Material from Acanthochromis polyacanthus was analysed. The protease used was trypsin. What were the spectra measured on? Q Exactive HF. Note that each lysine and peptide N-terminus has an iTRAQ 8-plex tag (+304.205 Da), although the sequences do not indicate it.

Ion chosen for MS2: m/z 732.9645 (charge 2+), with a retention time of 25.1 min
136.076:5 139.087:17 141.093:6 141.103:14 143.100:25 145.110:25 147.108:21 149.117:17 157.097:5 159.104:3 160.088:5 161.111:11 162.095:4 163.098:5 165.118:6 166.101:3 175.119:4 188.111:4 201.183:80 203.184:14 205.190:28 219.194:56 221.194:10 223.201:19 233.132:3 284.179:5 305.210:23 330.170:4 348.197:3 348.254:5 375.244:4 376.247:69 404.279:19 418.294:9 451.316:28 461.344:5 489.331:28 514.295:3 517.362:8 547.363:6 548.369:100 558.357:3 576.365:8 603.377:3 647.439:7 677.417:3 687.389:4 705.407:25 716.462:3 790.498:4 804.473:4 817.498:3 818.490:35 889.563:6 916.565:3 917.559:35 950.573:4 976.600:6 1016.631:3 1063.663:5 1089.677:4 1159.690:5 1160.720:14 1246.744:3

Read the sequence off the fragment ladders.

The precursor's neutral mass is 1463.914 Da, given m/z 732.9645 and charge 2+.

With water plus a proton (19.018) as the starting point, the y ladder from the C-terminus reads:
y1 451.316: +432.298 = K(+304.21)
y2 548.369: +97.053 = P
y3 647.439: +99.070 = V
y5 889.563: +242.124 = perhaps E + L/I (order unknown)
y6 976.600: +87.037 = S
y7 1089.677: +113.077 = L/I
Interval from the last y ion to the full peptide (MH+): 375.24 = A with the terminal +304.21

The b ladder begins at 1.007 (a proton) and is read from the N-terminus:
b1 376.247: +375.240 = A with the terminal +304.21
b2 489.331: +113.084 = L/I
b3 576.365: +87.034 = S
b4 705.407: +129.042 = E
b5 818.490: +113.083 = L/I
b6 917.559: +99.069 = V
How far from the last b ion to MH+ minus water? 529.35 = perhaps K(+304.21) + P (order unknown)

The match is the peptide AISELVPK. Its calculated mass is 1463.917 Da. The mass differences alone cannot distinguish L from I.

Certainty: almost certain
Fragment assignments: intact tag = 305.210 | a1 = 348.254 | b1 = 376.247 | y1 = 451.316 | b2 = 489.331 | y2 = 548.369 | b3-H2O = 558.357 | b3 = 576.365 | y3 = 647.439 | b4-H2O = 687.389 | b4 = 705.407 | a5 = 790.498 | b5 = 818.490 | y5 = 889.563 | b6 = 917.559 | y6 = 976.600 | y7 = 1089.677